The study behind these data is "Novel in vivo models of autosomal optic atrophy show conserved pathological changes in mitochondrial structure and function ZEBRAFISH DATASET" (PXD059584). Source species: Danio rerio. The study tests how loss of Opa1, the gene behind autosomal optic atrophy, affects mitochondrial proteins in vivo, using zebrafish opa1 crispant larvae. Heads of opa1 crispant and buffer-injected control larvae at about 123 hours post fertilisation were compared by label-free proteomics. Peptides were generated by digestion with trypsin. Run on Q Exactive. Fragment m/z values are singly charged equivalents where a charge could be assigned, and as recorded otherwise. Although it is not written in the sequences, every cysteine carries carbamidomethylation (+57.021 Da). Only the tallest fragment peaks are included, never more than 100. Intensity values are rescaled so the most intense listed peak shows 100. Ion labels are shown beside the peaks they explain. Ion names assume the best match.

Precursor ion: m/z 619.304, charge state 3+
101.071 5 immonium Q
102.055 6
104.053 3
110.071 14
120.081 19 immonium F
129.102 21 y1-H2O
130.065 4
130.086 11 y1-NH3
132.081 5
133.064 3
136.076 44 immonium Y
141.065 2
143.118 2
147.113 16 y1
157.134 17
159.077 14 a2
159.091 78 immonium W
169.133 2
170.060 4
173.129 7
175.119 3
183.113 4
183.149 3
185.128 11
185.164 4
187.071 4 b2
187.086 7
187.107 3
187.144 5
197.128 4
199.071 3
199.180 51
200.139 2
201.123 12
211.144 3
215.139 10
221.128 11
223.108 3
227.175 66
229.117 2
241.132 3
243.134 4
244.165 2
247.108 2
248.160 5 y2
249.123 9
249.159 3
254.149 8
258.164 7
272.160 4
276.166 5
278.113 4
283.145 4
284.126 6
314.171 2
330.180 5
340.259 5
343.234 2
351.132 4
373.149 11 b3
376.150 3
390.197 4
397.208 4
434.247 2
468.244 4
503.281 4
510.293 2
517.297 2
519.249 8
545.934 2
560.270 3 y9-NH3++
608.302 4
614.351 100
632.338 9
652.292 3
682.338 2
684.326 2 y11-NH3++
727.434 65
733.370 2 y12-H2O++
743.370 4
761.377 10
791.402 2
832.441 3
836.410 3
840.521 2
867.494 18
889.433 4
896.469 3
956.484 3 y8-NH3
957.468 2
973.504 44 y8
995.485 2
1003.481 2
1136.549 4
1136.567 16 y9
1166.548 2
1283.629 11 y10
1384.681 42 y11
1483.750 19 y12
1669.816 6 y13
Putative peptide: DAWVTFYPTRDQQTK
Reliability: very strong, 99%
Elemental formula: C84H122N22O26 | Monoisotopic mass: 1854.8901 Da | From protein: Uncharacterized protein isoform X1 (itih3b.2, A0A8M6Z906) | Neutral mass: 1854.890 Da | Order taken from the database: D1-A2, P8-Q13